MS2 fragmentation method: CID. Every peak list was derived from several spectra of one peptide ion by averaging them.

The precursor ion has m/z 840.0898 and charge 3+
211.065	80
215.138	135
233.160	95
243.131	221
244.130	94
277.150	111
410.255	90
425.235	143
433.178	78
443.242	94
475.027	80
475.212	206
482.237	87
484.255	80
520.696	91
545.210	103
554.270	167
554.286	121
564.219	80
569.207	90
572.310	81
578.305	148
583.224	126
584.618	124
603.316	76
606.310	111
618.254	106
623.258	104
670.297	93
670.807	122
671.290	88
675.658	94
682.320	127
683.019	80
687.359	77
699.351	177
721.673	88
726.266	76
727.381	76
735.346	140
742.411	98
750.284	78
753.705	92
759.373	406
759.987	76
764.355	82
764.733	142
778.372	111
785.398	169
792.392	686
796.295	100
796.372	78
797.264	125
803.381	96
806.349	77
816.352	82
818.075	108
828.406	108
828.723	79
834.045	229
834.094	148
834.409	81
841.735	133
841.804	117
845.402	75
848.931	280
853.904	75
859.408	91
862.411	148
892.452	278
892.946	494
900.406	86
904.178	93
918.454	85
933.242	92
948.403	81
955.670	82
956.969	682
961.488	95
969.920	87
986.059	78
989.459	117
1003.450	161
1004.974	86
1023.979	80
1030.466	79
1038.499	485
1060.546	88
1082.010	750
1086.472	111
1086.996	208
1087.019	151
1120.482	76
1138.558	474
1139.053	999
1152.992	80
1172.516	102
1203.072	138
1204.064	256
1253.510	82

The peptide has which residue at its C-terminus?
That is arginine (R).

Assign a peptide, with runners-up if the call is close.
LELSYESIWEMQLHRPPAYR
Match probability: 99%

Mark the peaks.
215.138 a2
243.131 b2
425.235 b4-18
443.242 b4
578.305 a5
603.316 y5
606.310 b5
699.351 y11^2+
721.673 y17^3+
735.346 b6
759.373 y18^3+
792.392 y12^2+
834.409 p-17^3+
848.931 y13^2+
892.452 y14^2+
892.946 y14^2+ iso1
956.969 y15^2+
1038.499 y16^2+
1082.010 y17^2+
1138.558 y18^2+
1139.053 y18^2+ iso1
1203.072 y19^2+